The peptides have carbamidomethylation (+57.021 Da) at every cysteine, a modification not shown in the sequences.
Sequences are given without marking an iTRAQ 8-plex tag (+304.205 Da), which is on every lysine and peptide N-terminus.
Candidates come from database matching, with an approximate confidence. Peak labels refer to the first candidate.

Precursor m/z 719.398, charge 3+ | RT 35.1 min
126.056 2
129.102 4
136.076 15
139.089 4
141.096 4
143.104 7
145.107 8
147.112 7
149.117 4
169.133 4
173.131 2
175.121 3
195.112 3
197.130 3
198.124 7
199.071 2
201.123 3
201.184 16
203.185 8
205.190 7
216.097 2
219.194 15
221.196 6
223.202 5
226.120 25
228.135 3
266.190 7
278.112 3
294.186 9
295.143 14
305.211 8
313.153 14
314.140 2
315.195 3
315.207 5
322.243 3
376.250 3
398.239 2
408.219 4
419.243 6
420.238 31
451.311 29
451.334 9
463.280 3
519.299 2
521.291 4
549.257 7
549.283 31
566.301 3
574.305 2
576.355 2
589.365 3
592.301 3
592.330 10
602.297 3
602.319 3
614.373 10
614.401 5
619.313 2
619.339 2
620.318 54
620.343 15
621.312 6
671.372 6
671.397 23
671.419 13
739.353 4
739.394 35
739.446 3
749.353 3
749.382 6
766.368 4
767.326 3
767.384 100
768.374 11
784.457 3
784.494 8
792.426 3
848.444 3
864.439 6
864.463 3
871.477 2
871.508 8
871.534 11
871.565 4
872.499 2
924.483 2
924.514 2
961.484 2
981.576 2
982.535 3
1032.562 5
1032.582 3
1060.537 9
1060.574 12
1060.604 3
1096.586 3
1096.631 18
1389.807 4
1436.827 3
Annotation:
767.384,b4
620.318,b3
739.394,a4
420.238,b1
549.283,b2
451.311,y1
671.397,y3
1096.631,y7
136.076,immonium Y
313.153,int PQS
1060.574,b7
614.373,y2
592.330,a3
871.508,y5
305.211,whole tag
784.494,y4
864.439,b5
749.382,b4-H2O
1032.562,a7
521.291,a2
1389.807,y10
201.123,int SL
195.112,int PP
602.319,b3-H2O
982.535,y6-NH3
216.097,int QS
961.484,b6
981.576,y6-H2O
What it could be:
1. DEAFPPVPQSLGYK	99%
Modifications: only the fixed ones | Calculated mass: 2155.1775 Da | Intensity explained: 54% | Backbone bonds with an ion: 12 of 13 | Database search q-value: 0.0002 | Protein: Calpain-1 catalytic subunit (IARS1, A0ABI7ZY33) | Protein positions: 144-157 | Species: Felis catus | Observed mass: 2155.172 Da

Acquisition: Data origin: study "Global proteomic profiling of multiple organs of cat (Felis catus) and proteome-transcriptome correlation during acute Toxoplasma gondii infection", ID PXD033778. Origin (species): Felis catus. Sample conditions: time: 7 days post-infection. Proteolytic enzyme: trypsin. Mass spectrometer used: TripleTOF 5600.